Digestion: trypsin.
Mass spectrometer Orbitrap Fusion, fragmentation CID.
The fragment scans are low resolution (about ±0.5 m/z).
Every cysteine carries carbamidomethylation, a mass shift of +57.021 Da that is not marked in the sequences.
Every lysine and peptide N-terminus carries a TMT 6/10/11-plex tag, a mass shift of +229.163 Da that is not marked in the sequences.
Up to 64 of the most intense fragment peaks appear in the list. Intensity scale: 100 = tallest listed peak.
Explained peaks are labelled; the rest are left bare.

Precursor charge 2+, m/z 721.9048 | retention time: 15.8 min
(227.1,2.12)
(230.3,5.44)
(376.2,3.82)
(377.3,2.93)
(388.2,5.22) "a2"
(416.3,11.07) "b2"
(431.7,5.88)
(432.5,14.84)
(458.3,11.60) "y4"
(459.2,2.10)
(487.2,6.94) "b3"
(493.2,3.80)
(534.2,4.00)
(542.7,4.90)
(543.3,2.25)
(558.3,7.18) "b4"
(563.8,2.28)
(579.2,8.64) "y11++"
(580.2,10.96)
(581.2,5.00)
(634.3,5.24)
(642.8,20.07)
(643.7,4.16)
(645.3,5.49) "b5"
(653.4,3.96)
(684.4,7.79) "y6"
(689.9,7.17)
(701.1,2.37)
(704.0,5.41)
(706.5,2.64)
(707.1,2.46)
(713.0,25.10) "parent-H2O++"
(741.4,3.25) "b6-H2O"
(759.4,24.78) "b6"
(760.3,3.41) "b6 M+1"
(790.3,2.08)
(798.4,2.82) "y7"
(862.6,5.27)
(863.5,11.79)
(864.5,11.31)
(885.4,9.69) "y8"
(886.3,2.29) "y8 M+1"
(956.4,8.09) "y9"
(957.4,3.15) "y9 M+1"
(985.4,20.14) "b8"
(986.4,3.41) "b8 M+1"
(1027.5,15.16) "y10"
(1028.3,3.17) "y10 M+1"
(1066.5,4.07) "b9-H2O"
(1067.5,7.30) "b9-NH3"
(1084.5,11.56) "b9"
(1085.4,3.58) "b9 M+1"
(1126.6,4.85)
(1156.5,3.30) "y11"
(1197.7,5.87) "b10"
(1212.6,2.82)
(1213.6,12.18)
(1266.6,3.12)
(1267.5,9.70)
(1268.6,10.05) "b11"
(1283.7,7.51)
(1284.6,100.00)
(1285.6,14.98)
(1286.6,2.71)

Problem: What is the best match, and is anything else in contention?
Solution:
- GEAASNPEVIAR (90%)